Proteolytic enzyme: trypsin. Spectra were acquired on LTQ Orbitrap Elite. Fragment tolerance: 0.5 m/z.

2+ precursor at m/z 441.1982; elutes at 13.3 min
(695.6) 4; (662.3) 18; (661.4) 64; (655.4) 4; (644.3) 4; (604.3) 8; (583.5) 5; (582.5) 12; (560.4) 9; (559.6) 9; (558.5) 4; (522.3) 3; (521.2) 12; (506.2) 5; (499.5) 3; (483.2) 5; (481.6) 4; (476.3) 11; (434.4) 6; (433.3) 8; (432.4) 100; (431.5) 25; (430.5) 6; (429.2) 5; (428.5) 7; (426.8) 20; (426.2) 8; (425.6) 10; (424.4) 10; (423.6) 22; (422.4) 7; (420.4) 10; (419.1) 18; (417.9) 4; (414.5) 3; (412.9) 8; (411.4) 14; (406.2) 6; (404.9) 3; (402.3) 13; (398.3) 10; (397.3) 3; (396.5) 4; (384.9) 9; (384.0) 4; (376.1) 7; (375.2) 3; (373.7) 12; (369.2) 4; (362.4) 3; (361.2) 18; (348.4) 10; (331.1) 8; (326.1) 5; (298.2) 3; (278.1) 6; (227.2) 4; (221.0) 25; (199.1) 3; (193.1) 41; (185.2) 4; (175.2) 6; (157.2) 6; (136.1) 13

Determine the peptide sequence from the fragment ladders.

The precursor at m/z 441.1982, charge 2+, has a neutral mass of 880.382 Da.

y series (read from the C-terminus; start 19.018, water plus a proton):
y1 175.2: +156.2 = R
y2 361.2: +186.0 = W
y3 476.3: +115.1 = D
y4 604.3: +128.0 = K/Q
y5 661.4: +57.1 = G
Delta (MH+ - last y): 220.0 = a gap (could be G + Y, in either order)

The b-ion series, read from the N-terminus, with a start of 1.007 (one proton):
b2 221.0: +220.0 = a gap (could be G + Y, in either order)
b3 278.1: +57.1 = G
b4 406.2: +128.1 = K/Q
b5 521.2: +115.0 = D
How far from the last b ion to MH+ minus water? 342.2 = a gap (could be R + W, in either order)

The steps fix [gap 220.0]G(K/Q)DWR, where a mass stands for residues that they leave open.

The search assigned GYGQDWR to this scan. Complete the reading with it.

- GY: calculated 220.085, observed 220.0
Its calculated mass is 880.383 Da, and the precursor gives 880.382.

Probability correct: 99%
Ions assigned: Imm-Y (136.1), y1-H2O (157.2), y1 (175.2), a2 (193.1), b2 (221.0), b3 (278.1), y2 (361.2), y2 iso1 (362.4), b4 (406.2), y6^2 (412.9), parent-H2O^2 (432.4), y3 (476.3), b5 (521.2), b5 iso1 (522.3), y4 (604.3), y5-NH3 (644.3), y5 (661.4), y5 iso1 (662.3)